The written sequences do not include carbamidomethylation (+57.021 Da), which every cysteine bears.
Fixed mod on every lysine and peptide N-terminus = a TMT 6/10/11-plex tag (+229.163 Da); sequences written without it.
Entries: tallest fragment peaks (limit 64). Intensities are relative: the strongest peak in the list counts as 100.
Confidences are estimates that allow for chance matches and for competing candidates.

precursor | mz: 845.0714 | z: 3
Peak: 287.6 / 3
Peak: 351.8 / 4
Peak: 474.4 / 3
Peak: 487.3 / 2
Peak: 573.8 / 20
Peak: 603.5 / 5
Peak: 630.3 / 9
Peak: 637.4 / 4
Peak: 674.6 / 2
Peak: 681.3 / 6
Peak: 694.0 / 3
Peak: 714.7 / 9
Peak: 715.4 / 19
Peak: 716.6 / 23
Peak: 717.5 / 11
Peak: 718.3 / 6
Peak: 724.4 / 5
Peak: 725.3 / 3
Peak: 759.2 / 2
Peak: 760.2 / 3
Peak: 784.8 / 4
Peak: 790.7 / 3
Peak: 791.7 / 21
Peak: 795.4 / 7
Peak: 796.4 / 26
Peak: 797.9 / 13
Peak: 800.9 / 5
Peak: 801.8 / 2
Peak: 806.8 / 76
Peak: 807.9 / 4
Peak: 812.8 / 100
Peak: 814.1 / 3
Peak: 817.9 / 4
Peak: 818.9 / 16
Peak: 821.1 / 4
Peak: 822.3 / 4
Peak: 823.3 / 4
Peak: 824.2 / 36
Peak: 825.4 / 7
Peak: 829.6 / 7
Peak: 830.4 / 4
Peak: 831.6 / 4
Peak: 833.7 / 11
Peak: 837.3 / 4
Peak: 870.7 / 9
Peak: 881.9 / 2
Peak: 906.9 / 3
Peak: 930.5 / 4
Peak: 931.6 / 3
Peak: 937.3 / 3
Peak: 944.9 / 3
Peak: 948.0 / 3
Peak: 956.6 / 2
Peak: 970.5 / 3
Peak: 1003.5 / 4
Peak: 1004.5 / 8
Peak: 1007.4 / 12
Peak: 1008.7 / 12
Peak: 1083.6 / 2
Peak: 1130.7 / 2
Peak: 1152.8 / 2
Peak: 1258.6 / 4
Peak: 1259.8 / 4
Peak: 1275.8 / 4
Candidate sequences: {"KDLTGGDLTS[+79.9663]PDASASSCGR": 0.90, "KDLTGGDLT[+79.9663]SPDASASSCGR": 0.05}
Elemental formula: C94[13C]8H172N27[15N]2O41PS
Explained intensity: 26%
Protein: Neurabin-1 (Ppp1r9a, H3BJD6)
Organism: Mus musculus
Order not shown by the fragments: K1-S10, P11-D12, A15-R20
Assigned peaks (top candidate):
* 637.4 = y6
* 715.4 = b10-98^2+
* 724.4 = y7
* 795.4 = y8
* 812.8 = precursor-98^3+
* 821.1 = b12-98^2+
* 956.6 = b5-17
* 1007.4 = y10

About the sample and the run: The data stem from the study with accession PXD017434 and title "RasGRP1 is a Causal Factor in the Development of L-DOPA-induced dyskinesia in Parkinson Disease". The sample was prepared from Mus musculus. Proteins were cut into peptides with trypsin. Setup: Orbitrap Fusion, CID. MS2 resolution: low (0.5 m/z tolerance).